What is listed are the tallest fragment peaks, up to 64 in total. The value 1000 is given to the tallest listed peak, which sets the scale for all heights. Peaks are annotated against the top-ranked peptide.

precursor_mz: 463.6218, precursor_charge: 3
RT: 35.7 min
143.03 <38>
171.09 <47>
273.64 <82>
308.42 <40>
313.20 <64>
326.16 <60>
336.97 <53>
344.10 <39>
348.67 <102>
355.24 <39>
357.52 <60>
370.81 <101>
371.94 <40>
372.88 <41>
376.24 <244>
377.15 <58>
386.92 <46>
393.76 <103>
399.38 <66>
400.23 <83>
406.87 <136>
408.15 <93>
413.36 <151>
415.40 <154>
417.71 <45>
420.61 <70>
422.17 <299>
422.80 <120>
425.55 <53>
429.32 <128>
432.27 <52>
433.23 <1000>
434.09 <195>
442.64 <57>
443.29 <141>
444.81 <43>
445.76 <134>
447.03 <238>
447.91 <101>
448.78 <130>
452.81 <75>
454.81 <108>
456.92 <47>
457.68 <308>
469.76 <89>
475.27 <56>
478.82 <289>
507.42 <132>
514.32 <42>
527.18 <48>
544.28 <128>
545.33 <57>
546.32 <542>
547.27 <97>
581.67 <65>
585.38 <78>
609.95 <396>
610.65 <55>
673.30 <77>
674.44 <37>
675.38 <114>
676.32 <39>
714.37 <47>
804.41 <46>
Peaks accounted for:
mz,ion
376.24,y1
433.23,y2
546.32,y3
273.64,y3++
675.38,y4
804.41,y5
609.95,y7++
171.09,b2
585.38,b4
714.37,b5
422.17,b6++
478.82,b7++
507.42,b8++
393.76,y5-H2O++
348.67,b5-H2O++
413.36,b6-H2O++
469.76,b7-H2O++
143.03,a2
457.68,p-H2O+++
377.15,y1 isotope
434.09,y2 isotope
547.27,y3 isotope
676.32,y4 isotope
Peptide: AVGK(+229.16)EELGK(+229.16) - 99%
Formula: C56[13C]8H111N13[15N]2O18
Calculated mass: 1387.8441 Da
Matched intensity: 58%
Cleavages seen: 6 of 8

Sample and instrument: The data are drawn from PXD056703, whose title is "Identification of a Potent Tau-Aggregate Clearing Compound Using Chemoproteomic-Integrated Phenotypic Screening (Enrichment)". The sample was obtained from Homo sapiens. Live SH-SY5Y cells treated with probe (5 µM) ± competitor (25 µM) 30 min; lysis, CuAAC click to biotin-azide, MeOH/CHCl3 precipitation, reduction/alkylation, streptavidin enrichment, on-bead trypsin digestion, TMT labelling, fractionation; Orbitrap Fusion Lumos. Sample details: strain: SH-SY5Y; material: cell lysate; extract: streptavidin enrichment of probe-labelled proteins. The sample was digested using trypsin. How were the spectra acquired? On Orbitrap Fusion Lumos, using CID. The fragment scans are low resolution (about ±0.5 m/z).